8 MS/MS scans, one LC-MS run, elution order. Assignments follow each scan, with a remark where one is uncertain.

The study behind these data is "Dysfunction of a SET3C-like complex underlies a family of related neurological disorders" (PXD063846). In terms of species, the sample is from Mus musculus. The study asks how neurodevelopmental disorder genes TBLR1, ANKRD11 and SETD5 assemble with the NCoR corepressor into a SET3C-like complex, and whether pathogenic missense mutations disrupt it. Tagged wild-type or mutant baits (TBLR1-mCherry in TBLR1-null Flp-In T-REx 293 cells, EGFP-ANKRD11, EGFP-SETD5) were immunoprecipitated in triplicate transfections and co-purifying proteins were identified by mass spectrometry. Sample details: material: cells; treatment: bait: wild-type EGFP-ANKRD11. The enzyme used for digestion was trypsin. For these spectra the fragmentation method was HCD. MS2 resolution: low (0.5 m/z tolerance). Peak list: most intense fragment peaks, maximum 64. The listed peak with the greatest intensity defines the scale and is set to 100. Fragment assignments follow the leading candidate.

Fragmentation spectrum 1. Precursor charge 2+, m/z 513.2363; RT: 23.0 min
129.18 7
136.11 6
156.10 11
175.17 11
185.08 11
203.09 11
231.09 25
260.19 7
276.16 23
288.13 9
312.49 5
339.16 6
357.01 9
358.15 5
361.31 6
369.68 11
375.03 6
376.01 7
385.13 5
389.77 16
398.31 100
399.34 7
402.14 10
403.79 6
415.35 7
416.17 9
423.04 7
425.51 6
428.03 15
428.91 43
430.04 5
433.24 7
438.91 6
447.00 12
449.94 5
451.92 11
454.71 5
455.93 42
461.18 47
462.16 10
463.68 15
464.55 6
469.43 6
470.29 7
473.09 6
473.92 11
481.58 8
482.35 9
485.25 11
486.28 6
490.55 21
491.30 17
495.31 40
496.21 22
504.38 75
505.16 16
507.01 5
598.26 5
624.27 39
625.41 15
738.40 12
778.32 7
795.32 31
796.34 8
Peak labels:
ion	m/z
y1	175.17
y2	276.16
y3	461.18
y4	624.27
y5	738.40
y5^2	369.68
y6	795.32
y6^2	398.31
y7^2	455.93
b2	231.09
b3	288.13
b4	402.14
y6-NH3	778.32
b4-NH3	385.13
a2	203.09
a3	260.19
precursor-H2O^2	504.38
Y immonium	136.11
y3 13C	462.16
y4 13C	625.41
y6 13C	796.34
Candidate: DDGNYK[+57.0215]TR, 75%

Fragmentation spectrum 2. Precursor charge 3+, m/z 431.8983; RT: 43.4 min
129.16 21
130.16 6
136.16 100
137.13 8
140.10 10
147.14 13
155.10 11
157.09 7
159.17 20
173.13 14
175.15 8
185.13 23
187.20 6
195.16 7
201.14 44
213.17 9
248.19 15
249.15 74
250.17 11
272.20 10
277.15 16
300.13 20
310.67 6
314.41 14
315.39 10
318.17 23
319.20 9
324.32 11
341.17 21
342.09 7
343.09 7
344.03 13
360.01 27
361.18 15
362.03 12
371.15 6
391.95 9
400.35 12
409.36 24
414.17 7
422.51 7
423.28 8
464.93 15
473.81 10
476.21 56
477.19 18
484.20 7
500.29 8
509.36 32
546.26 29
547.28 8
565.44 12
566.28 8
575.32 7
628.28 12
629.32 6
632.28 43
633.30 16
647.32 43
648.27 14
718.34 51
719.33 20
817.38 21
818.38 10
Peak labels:
ion	m/z
y1	175.15
y4	546.26
y6	718.34
y7	817.38
y7^2	409.36
y8^2	473.81
y9^2	509.36
b2	277.15
y1-H2O	157.09
y2-NH3	343.09
a2	249.15
y5^2 or b6^2	324.32
y5 or b6	647.32
Y immonium	136.16
y4 13C	547.28
y6 13C	719.33
y7 13C	818.38
Candidate: YLAEVATGEK[+57.0215]R, 70%

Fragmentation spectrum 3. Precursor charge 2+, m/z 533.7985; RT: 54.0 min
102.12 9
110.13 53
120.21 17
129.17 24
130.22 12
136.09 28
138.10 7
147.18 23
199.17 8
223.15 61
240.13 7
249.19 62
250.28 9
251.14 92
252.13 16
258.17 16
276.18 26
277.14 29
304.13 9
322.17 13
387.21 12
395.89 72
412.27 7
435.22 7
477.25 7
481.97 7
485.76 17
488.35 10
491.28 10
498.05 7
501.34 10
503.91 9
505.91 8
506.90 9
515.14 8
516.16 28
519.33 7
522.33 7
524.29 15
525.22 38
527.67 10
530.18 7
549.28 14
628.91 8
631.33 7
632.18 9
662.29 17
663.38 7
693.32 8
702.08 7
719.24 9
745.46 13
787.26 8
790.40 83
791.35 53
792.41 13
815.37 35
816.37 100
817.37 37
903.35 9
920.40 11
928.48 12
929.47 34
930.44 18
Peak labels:
ion	m/z
y1	147.18
y2	276.18
y5	632.18
y6	745.46
y7	816.37
y8	929.47
b2	251.14
b3	322.17
b4	435.22
b5	549.28
b6	662.29
b8	920.40
b3-H2O	304.13
b8-NH3	903.35
a2	223.15
precursor-H2O^2	525.22
b6 13C	663.38
y7 13C	817.37
y8 13C	930.44
Candidate: HLALNLQ[+0.9840]EK, 95%
Cleavages seen: 8 of 8
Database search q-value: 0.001

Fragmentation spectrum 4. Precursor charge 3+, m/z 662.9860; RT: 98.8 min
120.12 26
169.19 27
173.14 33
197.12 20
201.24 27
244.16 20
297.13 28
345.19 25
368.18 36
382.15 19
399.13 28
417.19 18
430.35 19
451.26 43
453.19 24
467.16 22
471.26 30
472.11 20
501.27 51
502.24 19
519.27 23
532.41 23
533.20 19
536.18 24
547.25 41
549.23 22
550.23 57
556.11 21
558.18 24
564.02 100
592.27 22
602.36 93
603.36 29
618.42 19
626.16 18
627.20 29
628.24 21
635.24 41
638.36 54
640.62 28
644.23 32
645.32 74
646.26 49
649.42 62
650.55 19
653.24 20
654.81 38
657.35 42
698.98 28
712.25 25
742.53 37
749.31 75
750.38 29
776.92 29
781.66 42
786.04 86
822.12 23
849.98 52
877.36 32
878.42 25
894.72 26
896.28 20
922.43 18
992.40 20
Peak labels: none
Candidate: not identified

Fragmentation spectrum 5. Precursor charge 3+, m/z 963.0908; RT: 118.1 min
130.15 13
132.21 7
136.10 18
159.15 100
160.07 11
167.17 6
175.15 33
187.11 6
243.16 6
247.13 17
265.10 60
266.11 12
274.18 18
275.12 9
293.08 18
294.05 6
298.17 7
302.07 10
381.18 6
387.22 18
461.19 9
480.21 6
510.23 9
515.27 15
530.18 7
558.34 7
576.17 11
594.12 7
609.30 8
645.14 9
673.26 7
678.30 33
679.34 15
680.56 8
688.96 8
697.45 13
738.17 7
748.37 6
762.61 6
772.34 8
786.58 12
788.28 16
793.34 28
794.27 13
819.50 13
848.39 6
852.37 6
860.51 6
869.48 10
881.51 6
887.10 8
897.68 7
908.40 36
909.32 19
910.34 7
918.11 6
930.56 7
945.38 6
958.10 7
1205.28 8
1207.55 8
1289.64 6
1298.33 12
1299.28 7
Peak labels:
ion	m/z
y1	175.15
y2	274.18
y3	387.22
y4	515.27
y5	678.30
y6	793.34
y7	908.40
y10	1207.55
y11^2	697.45
y15^2	958.10
y19^2	1205.28
b2	293.08
b4	594.12
b13^2	869.48
b3-H2O	461.19
b4-H2O	576.17
a2	265.10
a7	945.38
Y immonium	136.10
W immonium	159.15
y5 13C	679.34
y6 13C	794.27
y7 13C	909.32
Candidate: EYWDYESH[+57.0215]VVEWGNQDDYQLVR, 55% or EYWDYESHVVE[+57.0215]WGNQDDYQLVR, 10%
Localization is not certain.

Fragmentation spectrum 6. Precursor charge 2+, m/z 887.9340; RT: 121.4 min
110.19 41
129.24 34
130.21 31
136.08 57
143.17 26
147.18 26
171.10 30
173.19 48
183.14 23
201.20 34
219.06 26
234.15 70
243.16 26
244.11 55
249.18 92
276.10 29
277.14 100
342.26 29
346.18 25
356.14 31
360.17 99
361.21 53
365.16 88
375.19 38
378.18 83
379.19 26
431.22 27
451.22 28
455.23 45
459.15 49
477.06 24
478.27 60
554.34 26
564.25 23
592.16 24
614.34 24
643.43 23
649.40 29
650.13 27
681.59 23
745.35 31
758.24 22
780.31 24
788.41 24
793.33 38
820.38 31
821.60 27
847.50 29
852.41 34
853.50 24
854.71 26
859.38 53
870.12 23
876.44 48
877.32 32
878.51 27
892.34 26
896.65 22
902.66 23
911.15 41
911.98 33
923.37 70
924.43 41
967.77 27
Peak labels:
ion	m/z
y1	147.18
y2	234.15
y3	365.16
y4	478.27
y7	852.41
y8	923.37
y11^2	649.40
b2	277.14
b3	378.18
b3-H2O	360.17
a2	249.18
Y immonium	136.08
b3 13C	379.19
y8 13C	924.43
Candidate: LYTVC[+57.0215]DVAM[+15.9949]NIIMSK isolated at M+1, 99%
Cleavages seen: 9 of 14
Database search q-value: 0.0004

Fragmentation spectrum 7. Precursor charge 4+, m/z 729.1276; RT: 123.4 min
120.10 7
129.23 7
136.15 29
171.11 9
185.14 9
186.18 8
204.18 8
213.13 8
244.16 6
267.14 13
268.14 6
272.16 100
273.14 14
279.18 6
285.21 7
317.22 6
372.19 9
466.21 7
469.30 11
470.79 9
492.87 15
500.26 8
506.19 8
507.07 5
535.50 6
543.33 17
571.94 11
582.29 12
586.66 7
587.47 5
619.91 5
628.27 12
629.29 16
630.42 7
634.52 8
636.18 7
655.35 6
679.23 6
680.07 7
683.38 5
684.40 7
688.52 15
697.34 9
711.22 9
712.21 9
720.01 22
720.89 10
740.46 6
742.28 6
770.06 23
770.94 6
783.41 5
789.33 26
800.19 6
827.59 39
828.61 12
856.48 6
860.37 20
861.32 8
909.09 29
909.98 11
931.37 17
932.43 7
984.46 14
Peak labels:
ion	m/z
y2	272.16
y4	500.26
y5	629.29
y6	742.28
y7	856.48
y13^2	827.59
y14^2	909.09
b2	185.14
b4	469.30
b5	582.29
b7	740.46
b9	984.46
b9^2	492.87
b12^2 or y11^2	688.52
y12^2 or b13^2	770.06
Y immonium	136.15
y5 13C	630.42
Candidate: IAK[+57.0215]VLGTEDLYDYIDKYNIELDPR, 50% or [+57.0215]-IAKVLGTEDLYDYIDKYNIELDPR, 20%
Localization is not certain.

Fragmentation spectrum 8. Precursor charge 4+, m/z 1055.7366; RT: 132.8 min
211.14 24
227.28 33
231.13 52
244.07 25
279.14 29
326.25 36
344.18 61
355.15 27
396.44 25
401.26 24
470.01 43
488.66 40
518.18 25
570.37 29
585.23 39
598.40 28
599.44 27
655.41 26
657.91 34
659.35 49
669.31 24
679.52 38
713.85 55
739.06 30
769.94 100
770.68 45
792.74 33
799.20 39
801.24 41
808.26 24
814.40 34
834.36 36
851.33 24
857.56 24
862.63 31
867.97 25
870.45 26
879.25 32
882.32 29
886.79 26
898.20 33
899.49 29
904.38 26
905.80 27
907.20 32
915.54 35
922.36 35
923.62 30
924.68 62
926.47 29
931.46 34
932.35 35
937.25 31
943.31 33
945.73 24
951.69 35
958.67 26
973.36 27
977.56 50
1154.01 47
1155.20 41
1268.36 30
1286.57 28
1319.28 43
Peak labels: none
Candidate: no reliable match